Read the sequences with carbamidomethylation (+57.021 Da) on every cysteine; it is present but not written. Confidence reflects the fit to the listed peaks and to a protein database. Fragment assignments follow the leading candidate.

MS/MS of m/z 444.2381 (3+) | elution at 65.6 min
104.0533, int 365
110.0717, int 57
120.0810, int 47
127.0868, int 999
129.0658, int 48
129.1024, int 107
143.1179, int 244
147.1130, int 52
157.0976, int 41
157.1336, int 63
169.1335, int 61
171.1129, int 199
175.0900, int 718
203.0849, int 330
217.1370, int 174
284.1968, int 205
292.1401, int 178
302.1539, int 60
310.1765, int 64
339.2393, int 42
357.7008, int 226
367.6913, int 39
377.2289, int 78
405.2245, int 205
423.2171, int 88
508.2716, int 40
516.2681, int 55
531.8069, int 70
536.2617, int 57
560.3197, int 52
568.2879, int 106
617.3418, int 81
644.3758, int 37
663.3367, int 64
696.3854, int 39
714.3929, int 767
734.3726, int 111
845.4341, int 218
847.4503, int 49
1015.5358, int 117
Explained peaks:
| m/z | ion |
|---|---|
| 147.1130 | y1 +K |
| 310.1765 | y2 +Y |
| 560.3197 | y4 +HI |
| 617.3418 | y5 +G |
| 714.3929 | y6 +P |
| 357.7008 | y6²⁺ |
| 845.4341 | y7 +M |
| 423.2171 | y7²⁺ |
| 1015.5358 | y9 +GI |
| 508.2716 | y9²⁺ |
| 203.0849 | b2 +AM |
| 129.1024 | y1-H2O |
| 175.0900 | a2 |
| 143.1179 | internal LG-CO |
| 171.1129 | internal LG |
| 284.1968 | internal LGI |
| 292.1401 | internal PGH |
| 302.1539 | internal MLG |
| 405.2245 | internal PGHI |
| 568.2879 | internal PGHIY |
| 104.0533 | imm(M) |
| 110.0717 | imm(H) |
Hits:
1. AMLGIMPGHIYK - 99%
Intensity explained: 68% | Backbone bonds with an ion: 8 of 11 | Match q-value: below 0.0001 | Observed mass: 1329.692 Da | Order taken from the database: A1-M2, G4-I5, H9-I10

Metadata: Organism(s): Methylocystis hydrogenophila. Conditions of this sample: strain: SC2; material: cells. The peptides come from proteins digested with trypsin. Acquisition was done on Q Exactive.